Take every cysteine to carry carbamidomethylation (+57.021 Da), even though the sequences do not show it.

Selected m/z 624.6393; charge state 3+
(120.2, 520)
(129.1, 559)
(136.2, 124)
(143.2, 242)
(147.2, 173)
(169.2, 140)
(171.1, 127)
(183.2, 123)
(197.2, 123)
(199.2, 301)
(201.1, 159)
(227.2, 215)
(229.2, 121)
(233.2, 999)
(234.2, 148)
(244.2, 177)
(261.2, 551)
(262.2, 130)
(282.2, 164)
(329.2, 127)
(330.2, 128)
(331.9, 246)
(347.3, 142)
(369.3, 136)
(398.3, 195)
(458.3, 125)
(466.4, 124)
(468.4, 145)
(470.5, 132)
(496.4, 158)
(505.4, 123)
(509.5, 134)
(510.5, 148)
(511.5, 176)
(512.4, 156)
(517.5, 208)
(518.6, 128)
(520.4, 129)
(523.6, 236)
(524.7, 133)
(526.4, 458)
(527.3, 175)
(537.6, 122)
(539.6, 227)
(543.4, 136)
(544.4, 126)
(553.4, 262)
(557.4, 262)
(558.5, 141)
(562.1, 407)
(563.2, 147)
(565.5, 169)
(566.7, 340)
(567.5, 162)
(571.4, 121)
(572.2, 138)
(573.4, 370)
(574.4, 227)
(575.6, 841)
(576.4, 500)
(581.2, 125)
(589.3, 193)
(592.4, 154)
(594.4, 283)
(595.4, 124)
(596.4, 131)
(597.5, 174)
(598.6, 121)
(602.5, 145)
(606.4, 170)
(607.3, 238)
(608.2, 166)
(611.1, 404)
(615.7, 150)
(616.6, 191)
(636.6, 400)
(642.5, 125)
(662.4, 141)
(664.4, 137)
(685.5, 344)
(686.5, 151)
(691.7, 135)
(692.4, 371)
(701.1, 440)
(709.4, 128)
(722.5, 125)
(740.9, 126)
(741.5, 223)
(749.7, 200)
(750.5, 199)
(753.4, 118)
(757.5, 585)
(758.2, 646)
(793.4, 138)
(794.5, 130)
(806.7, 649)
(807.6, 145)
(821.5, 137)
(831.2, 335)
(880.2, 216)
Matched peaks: 233.2 a2 | 806.7 y14^2 | 758.2 b14-H3PO4^2 | 129.1 y1-H2O | 261.2 b2 | 120.2 Imm-F | 701.1 y13-H3PO4^2 | 636.6 y12-H3PO4^2 | 573.4 y5 | 685.5 y12^2 | 566.7 b10^2 | 880.2 y15^2 | 517.5 b9^2 | 147.2 y1 | 347.3 y3
Peptide candidates:
- LFLEGEKESVS(+79.97)PESLK - 85%
- LFLEGEKES(+79.97)VSPESLK - 10%
The peaks do not settle the modification site.
PTMs: phosphorylation on S11
Elemental formula: C80H131N18O31P
Monoisotopic mass: 1870.8965 Da
Bond coverage: 8 of 15
Protein match: Synaptotagmin-4 (SYT4, Q9H2B2)
Organism: Homo sapiens
Order not fixed by the main ion series: L3-E4, G5-S9, P12-E13, S14-L15

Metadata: Material from Homo sapiens was analysed. Sample conditions: material: fresh frozen brain tissue; clinical group: normal brain. Run on Orbitrap Fusion Lumos. Fragment masses are of low resolution, good to about 0.5 m/z.